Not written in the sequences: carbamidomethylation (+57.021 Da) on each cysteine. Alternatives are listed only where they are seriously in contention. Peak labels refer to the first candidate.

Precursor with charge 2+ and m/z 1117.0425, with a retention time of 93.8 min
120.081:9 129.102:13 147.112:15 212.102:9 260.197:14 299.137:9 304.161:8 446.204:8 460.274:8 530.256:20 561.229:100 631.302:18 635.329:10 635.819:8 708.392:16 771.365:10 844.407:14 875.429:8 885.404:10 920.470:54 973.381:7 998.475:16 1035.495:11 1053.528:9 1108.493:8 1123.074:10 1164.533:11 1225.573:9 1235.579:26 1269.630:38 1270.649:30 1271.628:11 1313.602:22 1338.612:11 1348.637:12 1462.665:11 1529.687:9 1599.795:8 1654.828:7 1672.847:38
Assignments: 147.112 (y1); 260.197 (y2); 460.274 (y4); 708.392 (y6); 920.470 (y8); 1035.495 (y9); 1164.533 (y10); 1235.579 (y11); 1348.637 (y12); 1672.847 (y15); 212.102 (b3); 299.137 (b4); 446.204 (b5); 561.229 (b6); 771.365 (b8); 885.404 (b9); 998.475 (b10); 1313.602 (b13); 129.102 (y1-H2O); 1654.828 (y15-H2O); 120.081 (imm. F)
Matches:
  PGGSFDPLNLAEDPDTFAELK	very high, 99%
Mods: none
Chemical formula: C100H149N23O35
Calculated mass: 2232.0586 Da
Error: +5.3 ppm
Matched intensity: 63%
Specificity: one end was not made by the enzyme

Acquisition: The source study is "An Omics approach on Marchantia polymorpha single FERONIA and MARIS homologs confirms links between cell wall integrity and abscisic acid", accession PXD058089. The sample was sourced from Marchantia polymorpha. The study compares Marchantia polymorpha knock-down mutants of the FERONIA homolog (Mpfer-1) and the MARIS homolog (Mpmri-1) with wild-type Tak-1 and Tak-2 by transcriptomics and proteomics. It asks how these cell wall integrity components regulate defense and abscisic acid responses. Sample details: run type: fraction series; material: thallus with rhizoids; pooled conditions: Tak-1, Tak-2, Mpfer-1, Mpmri-1; extract: strong cation exchange fractionation; fraction: SCX fraction 5. Peptides were produced with trypsin as the protease. Instrument = Q Exactive Plus; fragmentation = HCD.